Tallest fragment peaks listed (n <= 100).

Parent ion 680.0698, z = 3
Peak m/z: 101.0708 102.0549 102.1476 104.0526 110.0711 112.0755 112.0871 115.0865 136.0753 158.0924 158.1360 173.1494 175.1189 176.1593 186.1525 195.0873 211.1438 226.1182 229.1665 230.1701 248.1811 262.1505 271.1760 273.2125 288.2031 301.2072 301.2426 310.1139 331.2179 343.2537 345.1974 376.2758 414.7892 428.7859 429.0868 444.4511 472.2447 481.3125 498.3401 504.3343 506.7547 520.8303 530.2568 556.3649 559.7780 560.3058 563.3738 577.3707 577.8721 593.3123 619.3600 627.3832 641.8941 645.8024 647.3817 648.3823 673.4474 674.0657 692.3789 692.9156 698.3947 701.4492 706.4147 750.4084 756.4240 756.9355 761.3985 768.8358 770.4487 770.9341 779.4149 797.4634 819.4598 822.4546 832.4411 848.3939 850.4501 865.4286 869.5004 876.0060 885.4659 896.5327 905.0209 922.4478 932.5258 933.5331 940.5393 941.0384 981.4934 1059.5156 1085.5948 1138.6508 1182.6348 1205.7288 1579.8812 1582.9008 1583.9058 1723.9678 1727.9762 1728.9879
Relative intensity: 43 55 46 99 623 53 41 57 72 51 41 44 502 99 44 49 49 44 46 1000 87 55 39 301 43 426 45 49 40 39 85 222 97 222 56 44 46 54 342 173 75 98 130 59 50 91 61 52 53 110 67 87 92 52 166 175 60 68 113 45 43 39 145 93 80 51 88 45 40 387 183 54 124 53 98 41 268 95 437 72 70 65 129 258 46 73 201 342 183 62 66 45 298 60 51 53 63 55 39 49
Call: [TMT6plex]-APTK[TMT6plex]PSIEEEPLLR
Confidence: 99%
Elemental formula: C86[13C]8H158N20[15N]2O27
Calculated monoisotopic mass: 2037.1876 Da
Matched intensity: 44%
Backbone bonds with an ion: 11 of 13
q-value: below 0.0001
Residues whose order the peaks leave open: P2-T3, P5-S6
Labelled peaks: {"102.0549": "Imm-E", "112.0871": "Imm-R-NH3", "158.0924": "y(1)-NH3", "175.1189": "y(1)", "230.1701": "tag ion", "271.1760": "y(2)-NH3", "273.2125": "a(1)", "288.2031": "y(2)", "301.2072": "b(1)", "428.7859": "b(4)²⁺", "481.3125": "y(4)-NH3", "498.3401": "y(4)", "520.8303": "b(6)²⁺", "556.3649": "int(PTK[TMT6plex])", "577.3707": "b(7)²⁺", "577.8721": "b(7)²⁺ isotope", "627.3832": "y(5)", "641.8941": "b(8)²⁺", "674.0657": "precursor-H2O³⁺", "706.4147": "b(9)²⁺", "756.4240": "y(6)", "770.4487": "y(11)²⁺", "770.9341": "b(10)²⁺", "819.4598": "b(11)²⁺", "869.5004": "y(13)²⁺", "876.0060": "b(12)²⁺", "885.4659": "y(7)", "1182.6348": "y(10)"}

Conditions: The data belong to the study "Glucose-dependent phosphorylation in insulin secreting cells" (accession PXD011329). Species of origin: Rattus norvegicus. Recorded for this sample: strain: INS-1E; material: cell lysate; medium: Krebs-Ringer bicarbonate HEPES buffer; multiplexed conditions: high glucose 16.7 mM and low glucose 2.5 mM at 5, 30 and 60 min. Digestion enzyme: trypsin. The instrument used was LTQ Orbitrap Elite.